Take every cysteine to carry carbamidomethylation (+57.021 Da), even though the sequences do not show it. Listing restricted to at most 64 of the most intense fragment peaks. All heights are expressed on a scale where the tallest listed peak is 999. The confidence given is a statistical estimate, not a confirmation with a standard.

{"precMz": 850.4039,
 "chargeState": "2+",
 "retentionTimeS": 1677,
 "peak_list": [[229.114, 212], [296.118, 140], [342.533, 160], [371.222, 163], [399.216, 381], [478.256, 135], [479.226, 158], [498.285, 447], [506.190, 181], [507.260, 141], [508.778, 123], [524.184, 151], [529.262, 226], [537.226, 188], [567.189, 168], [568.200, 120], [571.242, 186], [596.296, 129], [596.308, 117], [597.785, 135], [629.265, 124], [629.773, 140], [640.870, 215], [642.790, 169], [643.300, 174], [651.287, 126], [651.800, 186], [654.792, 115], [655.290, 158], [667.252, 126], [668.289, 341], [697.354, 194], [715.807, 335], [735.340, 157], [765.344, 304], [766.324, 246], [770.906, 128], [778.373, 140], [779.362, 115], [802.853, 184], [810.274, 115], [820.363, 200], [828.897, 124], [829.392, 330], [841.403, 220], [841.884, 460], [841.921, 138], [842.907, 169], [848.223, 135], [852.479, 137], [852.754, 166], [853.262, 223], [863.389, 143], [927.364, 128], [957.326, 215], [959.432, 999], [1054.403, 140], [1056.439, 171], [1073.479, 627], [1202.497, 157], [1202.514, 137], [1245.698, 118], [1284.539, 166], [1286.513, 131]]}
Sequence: GIVEVENPGHCDFVK
Match confidence: uncertain
Fragment ions:
| m/z | ion |
|---|---|
| 371.222 | a4 |
| 399.216 | b4 |
| 498.285 | b5 |
| 567.189 | int PGHCD |
| 642.790 | y11-NH3++ |
| 651.287 | y5-NH3 |
| 668.289 | y5 |
| 715.807 | y12++ |
| 765.344 | y13++ |
| 841.403 | precursor-H2O++ |
| 841.884 | precursor-NH3++ |
| 959.432 | y8 |
| 1056.439 | y9-NH3 |
| 1073.479 | y9 |
| 1202.514 | y10 |
| 1284.539 | y11-NH3 |

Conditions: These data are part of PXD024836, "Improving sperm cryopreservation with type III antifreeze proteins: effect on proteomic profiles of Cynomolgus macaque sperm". Experimental condition: organism: Macaca fascicularis; material: sperm. Proteins were proteolysed with trypsin. Note that the instrument was timsTOF Pro.